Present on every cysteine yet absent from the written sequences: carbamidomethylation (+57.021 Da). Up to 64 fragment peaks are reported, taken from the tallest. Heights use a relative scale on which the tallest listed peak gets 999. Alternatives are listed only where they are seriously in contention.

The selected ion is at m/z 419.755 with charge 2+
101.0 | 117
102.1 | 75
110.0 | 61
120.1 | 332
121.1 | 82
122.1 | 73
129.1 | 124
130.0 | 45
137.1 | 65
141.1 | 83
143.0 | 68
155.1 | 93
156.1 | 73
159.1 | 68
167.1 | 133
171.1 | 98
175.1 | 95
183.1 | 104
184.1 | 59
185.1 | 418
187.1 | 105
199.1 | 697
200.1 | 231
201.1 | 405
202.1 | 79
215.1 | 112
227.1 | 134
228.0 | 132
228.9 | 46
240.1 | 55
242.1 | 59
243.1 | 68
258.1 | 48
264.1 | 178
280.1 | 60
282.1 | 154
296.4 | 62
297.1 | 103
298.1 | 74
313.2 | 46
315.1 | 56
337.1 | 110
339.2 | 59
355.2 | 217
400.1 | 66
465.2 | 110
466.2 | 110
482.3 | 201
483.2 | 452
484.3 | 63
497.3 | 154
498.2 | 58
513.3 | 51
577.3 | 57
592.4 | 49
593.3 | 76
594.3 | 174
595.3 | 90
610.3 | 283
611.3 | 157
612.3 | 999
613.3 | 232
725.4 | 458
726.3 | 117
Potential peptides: {"LLEQGLR[+10.0083]": "75%", "LLEQGIR[+10.0083]": "25%"}
These differ only by I and L, which have the same mass.
Measured neutral mass: 837.495 Da
Annotation under the best match: 167.1 y1-H2O+, 185.1 y1+, 199.1 a2+, 227.1 b2+, 242.1 y4++, 280.1 y2-H2O+, 337.1 y3-H2O+, 355.2 y3+, 483.2 y4+, 484.3 b4+, 513.3 a5+, 594.3 y5-H2O+, 612.3 y5+, 613.3 y5+ iso1, 725.4 y6+, 726.3 y6+ iso1

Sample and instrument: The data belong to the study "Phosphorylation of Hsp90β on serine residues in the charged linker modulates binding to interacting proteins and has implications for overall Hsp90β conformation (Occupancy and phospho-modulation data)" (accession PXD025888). Biological source: Homo sapiens. Spectra from Orbitrap Fusion. Fragment masses are of low resolution, good to about 0.5 m/z.